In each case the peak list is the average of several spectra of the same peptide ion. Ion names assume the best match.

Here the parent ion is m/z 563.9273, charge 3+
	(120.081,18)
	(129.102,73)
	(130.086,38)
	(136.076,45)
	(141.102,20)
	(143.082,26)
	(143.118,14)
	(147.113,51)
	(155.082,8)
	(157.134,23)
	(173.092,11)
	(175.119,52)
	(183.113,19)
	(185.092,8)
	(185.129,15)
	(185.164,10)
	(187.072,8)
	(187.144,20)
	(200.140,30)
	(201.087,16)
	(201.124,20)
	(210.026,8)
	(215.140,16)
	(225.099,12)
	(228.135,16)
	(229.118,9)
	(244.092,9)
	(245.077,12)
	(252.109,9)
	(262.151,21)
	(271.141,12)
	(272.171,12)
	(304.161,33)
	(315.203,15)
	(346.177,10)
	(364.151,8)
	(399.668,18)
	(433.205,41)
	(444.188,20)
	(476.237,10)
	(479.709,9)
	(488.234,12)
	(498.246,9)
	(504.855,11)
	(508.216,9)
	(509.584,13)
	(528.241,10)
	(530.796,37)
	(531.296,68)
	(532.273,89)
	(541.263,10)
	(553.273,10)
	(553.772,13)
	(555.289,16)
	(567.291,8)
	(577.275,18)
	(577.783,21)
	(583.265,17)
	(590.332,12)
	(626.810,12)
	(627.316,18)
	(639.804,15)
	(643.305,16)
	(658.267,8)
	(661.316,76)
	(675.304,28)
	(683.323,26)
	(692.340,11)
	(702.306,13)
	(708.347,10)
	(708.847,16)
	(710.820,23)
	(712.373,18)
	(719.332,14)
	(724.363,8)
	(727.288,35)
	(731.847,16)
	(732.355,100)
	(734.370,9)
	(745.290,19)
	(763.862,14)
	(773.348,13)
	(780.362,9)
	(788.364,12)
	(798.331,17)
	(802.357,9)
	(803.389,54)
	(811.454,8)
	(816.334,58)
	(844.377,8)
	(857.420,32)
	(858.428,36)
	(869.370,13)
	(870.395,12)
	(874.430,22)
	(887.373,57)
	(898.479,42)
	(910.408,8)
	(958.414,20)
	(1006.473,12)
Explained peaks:
- y1, 175.119
- y2, 304.161
- y3, 433.205
- y4, 532.273
- y5, 661.316
- y6, 732.355
- y7, 803.389
- y8, 874.430
- b1, 271.141
- b1^2, 136.076
- b4, 658.267
- b5, 745.290
- b6, 816.334
- b7, 887.373
- b7^2, 444.188
- b8, 958.414
- b8^2, 479.709
- y5-H2O, 643.305
- y8-NH3, 857.420
- y10-NH3^2, 508.216
- b5-H2O, 727.288
- b5-H2O^2, 364.151
- b6-H2O, 798.331
- b6-H2O^2, 399.668
- b7-H2O, 869.370
Hits:
- (+114.04)-REEESAAAAEVEER [confident]
Calculated mass: 1688.7602 Da
Share of listed intensity explained: 40%

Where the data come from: Sample: Escherichia coli. Fragmented using HCD.